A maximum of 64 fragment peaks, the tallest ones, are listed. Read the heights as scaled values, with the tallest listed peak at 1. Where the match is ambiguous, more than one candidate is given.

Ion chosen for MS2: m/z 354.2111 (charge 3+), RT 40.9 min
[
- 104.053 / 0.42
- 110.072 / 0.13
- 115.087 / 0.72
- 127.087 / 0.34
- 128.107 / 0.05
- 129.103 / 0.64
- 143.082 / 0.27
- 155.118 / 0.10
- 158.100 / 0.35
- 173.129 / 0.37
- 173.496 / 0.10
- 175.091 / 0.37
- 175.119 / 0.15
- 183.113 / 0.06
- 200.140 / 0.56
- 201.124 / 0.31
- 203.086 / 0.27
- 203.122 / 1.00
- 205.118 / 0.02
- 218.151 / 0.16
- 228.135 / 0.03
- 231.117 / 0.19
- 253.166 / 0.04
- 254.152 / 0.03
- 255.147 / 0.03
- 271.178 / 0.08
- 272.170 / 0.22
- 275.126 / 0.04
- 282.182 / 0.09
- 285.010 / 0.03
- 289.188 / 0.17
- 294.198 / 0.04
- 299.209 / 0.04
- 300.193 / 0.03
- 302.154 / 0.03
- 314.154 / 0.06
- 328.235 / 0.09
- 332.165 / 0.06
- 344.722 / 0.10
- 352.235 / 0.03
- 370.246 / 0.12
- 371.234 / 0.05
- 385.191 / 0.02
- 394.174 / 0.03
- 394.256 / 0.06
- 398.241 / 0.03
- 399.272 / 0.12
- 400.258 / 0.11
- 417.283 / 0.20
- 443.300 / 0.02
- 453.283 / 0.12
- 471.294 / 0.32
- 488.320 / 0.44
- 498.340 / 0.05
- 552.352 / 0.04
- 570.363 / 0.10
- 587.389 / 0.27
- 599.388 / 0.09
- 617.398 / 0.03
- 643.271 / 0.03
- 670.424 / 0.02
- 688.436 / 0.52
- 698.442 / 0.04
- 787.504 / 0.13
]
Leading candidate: AAMVTVAKAKA - secure, 99%
Calculated mass: 1059.6111 Da | Precursor error: +0.4 ppm | Share of listed intensity explained: 69% | Observed mass: 1059.611 Da
Annotated peaks:
104.053	immonium M
115.087	a2+
143.082	b2+
175.091	int. AM-CO
200.140	y2-H2O+
201.124	y2-NH3+
203.086	int. AM
203.122	int. MV-CO
218.151	y2+
231.117	int. MV
271.178	y3-H2O+
282.182	int. VTV-H2O
289.188	y3+
294.198	y6++
299.209	int. VAK
300.193	int. VTV
302.154	int. AMV
314.154	int. MVT-H2O
328.235	int. KAK
332.165	int. MVT
344.722	y7++
370.246	int. VAKA
394.256	y8++
399.272	y4-H2O+
400.258	y4-NH3+
417.283	y4+
471.294	y5-NH3+
488.320	y5+
570.363	y6-NH3+
587.389	y6+
670.424	y7-H2O+
688.436	y7+
787.504	y8+

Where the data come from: Proteins were proteolysed with trypsin. Spectra were acquired by HCD fragmentation.